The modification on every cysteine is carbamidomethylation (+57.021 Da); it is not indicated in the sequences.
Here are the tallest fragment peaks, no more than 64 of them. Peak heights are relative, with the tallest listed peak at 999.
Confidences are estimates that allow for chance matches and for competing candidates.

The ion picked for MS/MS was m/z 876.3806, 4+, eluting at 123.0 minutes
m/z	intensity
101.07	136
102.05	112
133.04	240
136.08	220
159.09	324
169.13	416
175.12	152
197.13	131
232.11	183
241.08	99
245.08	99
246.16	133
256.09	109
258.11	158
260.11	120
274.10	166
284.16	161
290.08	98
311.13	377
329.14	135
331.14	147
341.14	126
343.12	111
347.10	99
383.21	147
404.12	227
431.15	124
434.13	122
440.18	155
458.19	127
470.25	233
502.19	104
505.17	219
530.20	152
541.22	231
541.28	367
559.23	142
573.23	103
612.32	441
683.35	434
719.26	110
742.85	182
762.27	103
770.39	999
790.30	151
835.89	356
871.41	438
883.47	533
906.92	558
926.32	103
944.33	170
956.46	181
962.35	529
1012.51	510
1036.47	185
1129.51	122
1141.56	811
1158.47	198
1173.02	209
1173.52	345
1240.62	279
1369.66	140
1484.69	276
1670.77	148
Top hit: EAQETCAGDPVSGECVAAWDEVEELSAAASHAR
Match confidence: almost certain
Modifications: only the fixed ones
Elemental formula: C143H220N42O57S2
Explained intensity: 91%
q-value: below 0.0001
Peak assignments: 175.12 = y1, 246.16 = y2, 383.21 = y3, 541.28 = y5, 612.32 = y6, 683.35 = y7, 770.39 = y8, 883.47 = y9, 1012.51 = y10, 1141.56 = y11, 1240.62 = y12, 1369.66 = y13, 1484.69 = y14, 742.85 = y14(2+), 1670.77 = y15, 835.89 = y15(2+), 871.41 = y16(2+), 906.92 = y17(2+), 956.46 = y18(2+), 1036.47 = y19(2+), 1129.51 = y21(2+), 1173.02 = y22(2+), 329.14 = b3, 458.19 = b4, 559.23 = b5, 719.26 = b6, 790.30 = b7, 962.35 = b9, 1158.47 = b11, 311.13 = b3-18, 440.18 = b4-18, 541.22 = b5-18, 944.33 = b9-18, 102.05 = a1, 169.13 = int(PV-28), 197.13 = int(PV), 232.11 = int(CV-28), 245.08 = int(DE), 256.09 = int(SGE-18), 258.11 = int(QE), 260.11 = int(CV), 274.10 = int(SGE), 284.16 = int(PVS), 290.08 = int(EC), 331.14 = int(CVA), 341.14 = int(AGDP), 347.10 = int(GEC), 404.12 = int(CAGD), 431.15 = int(WDE), 434.13 = int(SGEC), 502.19 = int(AWDE), 101.07 = immonium Q, 133.04 = immonium C(cam), 159.09 = immonium W, 1173.52 = y22(2+) M+1

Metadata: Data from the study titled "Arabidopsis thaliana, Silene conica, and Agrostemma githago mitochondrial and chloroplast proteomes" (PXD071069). Proteolytic enzyme: trypsin. Spectra from Q Exactive HF, fragmentation method HCD.